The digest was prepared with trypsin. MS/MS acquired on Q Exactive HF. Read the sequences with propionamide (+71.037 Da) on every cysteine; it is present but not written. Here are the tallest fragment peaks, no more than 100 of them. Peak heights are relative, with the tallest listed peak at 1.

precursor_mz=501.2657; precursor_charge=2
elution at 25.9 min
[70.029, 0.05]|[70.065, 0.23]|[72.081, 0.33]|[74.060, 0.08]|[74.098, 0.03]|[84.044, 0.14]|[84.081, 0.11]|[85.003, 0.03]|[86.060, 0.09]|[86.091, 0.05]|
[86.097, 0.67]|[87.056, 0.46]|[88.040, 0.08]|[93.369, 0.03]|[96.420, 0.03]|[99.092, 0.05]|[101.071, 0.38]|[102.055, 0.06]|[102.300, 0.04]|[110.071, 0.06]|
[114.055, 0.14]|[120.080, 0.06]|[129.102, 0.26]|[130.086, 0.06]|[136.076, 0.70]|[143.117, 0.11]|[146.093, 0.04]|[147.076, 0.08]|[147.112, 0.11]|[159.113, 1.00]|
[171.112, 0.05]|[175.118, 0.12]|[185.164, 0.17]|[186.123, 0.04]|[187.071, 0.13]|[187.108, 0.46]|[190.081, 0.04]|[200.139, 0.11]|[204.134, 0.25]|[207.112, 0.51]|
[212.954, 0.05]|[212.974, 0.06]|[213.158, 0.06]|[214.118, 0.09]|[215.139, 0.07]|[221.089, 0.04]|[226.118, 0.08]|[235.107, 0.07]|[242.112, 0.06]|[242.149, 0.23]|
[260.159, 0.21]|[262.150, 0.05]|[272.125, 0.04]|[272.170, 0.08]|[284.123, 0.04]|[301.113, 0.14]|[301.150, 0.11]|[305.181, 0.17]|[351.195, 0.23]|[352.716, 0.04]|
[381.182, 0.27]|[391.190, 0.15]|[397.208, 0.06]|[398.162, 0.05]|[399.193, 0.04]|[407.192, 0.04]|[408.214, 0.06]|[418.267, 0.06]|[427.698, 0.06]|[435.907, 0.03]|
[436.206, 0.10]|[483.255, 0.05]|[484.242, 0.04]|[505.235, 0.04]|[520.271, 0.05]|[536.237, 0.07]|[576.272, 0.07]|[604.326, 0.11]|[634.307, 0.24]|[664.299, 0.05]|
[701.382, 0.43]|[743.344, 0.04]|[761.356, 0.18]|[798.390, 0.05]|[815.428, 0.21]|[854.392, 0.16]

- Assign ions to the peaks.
  147.11 y1 +K, 204.13 y2 +G, 305.18 y3 +T, 418.27 y4 +I, 604.33 y6 +GE, 701.38 y7 +P, 351.20 y7²⁺, 815.43 y8 +N, 408.21 y8²⁺, 187.11 b2 +SV, 301.15 b3 +N, 798.39 b8, 129.10 y1-H2O, 130.09 y1-NH3, 186.12 y2-H2O, 284.12 b3-NH3, 381.18 b4-NH3, 159.11 a2, 187.07 internal GE, 214.12 internal VN, 215.14 internal IT, 397.21 internal PGEI, 70.07 imm(P), 72.08 imm(V), 74.06 imm(T), 84.04 imm(E-H2O), 84.08 imm(K-NH3), 86.10 imm(L/I), 87.06 imm(N), 102.06 imm(E)

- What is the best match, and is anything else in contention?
  SVNPGEITGK (0.99)

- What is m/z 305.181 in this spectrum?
  m/z: 305.181 | Ion: y3 | Description: the last 3 residues (TGK), charge 1+

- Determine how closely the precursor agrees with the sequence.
  The mass error is -2.1 ppm, as the calculated m/z is 501.2667.